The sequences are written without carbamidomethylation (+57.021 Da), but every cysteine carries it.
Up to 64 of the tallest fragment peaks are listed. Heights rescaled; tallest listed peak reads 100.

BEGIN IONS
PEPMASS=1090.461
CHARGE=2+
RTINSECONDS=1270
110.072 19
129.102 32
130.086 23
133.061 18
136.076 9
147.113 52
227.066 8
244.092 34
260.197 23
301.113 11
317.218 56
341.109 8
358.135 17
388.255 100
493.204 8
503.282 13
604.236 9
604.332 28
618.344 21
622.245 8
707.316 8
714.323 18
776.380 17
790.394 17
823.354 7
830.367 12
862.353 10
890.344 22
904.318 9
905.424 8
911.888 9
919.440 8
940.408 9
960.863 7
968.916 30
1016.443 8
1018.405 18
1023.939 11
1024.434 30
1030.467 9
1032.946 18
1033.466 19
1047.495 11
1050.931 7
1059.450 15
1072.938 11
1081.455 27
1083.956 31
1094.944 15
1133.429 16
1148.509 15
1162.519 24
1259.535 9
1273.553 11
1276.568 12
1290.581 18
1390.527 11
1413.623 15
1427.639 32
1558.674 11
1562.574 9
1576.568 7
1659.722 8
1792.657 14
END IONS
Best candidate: not identified

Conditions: The material is from Homo sapiens. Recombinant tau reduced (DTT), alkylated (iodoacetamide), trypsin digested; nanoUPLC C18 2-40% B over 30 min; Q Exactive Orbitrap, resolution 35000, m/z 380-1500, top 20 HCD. Cleavage enzyme: trypsin. Spectra were acquired on Q Exactive.